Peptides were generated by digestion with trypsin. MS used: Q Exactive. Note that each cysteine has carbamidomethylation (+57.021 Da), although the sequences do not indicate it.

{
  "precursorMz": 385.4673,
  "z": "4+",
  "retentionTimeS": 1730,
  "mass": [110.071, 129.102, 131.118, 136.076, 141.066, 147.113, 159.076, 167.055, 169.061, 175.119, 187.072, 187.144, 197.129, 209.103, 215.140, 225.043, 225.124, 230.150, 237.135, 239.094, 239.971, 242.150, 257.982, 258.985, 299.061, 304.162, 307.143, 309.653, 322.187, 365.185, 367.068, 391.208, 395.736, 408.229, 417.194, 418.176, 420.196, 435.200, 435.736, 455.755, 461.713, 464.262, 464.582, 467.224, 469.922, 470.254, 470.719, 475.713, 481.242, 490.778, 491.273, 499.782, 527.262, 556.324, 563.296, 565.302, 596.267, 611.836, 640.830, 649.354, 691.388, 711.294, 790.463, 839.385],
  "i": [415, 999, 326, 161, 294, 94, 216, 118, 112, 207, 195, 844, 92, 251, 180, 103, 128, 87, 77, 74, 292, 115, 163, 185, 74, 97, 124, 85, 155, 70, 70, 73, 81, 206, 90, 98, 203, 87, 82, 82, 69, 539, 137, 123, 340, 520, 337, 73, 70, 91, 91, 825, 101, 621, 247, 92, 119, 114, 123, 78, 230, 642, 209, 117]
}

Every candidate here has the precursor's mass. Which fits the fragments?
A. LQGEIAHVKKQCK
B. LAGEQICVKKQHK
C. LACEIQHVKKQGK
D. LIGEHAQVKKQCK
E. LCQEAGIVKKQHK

A fits best.

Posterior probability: 0.99
Peak identities:
147.113: y1
307.143: y2
435.200: y3
563.296: y4
691.388: y5
790.463: y6
395.736: y6(2+)
464.262: y7(2+)
499.782: y8(2+)
556.324: y9(2+)
649.354: y11(2+)
242.150: b2
129.102: y1-H2O
417.194: y3-H2O
418.176: y3-NH3
455.755: y7-NH3(2+)
491.273: y8-NH3(2+)
611.836: y10-H2O(2+)
225.124: b2-NH3
322.187: internal IAH
110.071: imm(H)